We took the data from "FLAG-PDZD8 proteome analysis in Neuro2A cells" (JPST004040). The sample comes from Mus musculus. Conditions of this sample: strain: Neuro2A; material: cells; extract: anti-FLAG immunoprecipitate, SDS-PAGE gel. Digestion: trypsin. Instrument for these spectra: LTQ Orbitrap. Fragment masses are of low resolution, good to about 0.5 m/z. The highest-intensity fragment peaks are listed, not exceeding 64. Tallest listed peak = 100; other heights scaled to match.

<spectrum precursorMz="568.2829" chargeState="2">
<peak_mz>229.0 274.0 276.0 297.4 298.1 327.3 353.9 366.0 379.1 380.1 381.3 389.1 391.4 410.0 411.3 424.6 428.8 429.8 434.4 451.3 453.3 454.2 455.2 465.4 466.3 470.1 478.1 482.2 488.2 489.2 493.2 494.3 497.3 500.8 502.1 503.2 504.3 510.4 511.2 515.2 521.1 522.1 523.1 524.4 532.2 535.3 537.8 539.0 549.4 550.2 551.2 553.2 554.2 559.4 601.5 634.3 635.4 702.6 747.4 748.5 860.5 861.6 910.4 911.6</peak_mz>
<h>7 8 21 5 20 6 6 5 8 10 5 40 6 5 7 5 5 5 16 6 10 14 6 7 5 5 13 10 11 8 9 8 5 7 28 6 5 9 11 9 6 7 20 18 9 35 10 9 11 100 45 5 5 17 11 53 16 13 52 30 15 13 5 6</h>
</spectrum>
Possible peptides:
  DC(+57.02)IIVTC(+57.02)VR | very high
Formula: C46H82N14O15S2
Mass error: -1.1 ppm
Intensity explained: 31%
Bond coverage: 4 of 8
Taxon: Mus musculus
Measured neutral mass: 1134.551 Da
What each peak is: 634.3 -> y5 | 747.4 -> y6 | 389.1 -> b3 | 535.3 -> y4 | 748.5 -> y6+i | 276.0 -> b2 | 559.4 -> p-H2O²⁺ | 635.4 -> y5+i | 860.5 -> y7